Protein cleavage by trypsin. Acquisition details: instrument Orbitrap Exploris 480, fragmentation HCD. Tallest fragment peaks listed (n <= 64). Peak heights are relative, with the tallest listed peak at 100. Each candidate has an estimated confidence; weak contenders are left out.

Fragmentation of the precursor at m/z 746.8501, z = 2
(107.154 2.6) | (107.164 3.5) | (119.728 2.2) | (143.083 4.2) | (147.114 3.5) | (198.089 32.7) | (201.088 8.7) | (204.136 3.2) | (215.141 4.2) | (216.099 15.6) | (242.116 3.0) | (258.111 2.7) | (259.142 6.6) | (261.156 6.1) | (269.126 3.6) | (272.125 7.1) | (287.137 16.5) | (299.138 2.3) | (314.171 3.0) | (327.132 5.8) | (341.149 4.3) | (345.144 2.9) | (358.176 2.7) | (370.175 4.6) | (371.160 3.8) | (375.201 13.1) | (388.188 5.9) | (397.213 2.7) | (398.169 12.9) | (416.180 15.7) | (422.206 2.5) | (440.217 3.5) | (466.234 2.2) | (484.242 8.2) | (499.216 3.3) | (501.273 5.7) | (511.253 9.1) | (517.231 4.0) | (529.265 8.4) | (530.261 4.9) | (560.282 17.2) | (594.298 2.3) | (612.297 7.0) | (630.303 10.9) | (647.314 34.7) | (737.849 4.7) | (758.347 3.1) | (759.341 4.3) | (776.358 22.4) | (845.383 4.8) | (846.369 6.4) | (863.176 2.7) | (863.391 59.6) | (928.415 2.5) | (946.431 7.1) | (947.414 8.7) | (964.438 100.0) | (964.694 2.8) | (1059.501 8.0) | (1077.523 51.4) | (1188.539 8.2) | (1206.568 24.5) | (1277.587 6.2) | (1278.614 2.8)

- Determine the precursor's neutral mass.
  Applying (m/z − 1.00728) × 2 yields 1491.686 Da.

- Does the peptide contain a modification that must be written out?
  No, there is none to report.

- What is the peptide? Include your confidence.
  GSAAELTSESGQNGGK [0.99]

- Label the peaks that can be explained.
  - y10, 964.438
- y9, 863.391
- y11, 1077.523
- y7, 647.314
- b3-H2O, 198.089
- y12, 1206.568
- y8, 776.358
- y6, 560.282
- b4, 287.137
- b5, 416.180
- b3, 216.099
- y4, 375.201
- b5-H2O, 398.169
- b6-H2O, 511.253
- y10-NH3, 947.414
- int. AE, 201.088
- b6, 529.265
- int. AAE, 272.125
- y10-H2O, 946.431
- b7-H2O, 612.297
- a4, 259.142
- y9-NH3, 846.369
- y3, 261.156
- a5, 388.188
- a6, 501.273
- y11-H2O++, 530.261
- y9-H2O, 845.383
- precursor-H2O++, 737.849
- int. LT, 215.141
- int. AA, 143.083
- b4-H2O, 269.126
- y1, 147.114
- y2, 204.136
- y8-H2O, 758.347
- int. AEL, 314.171
- y4-NH3, 358.176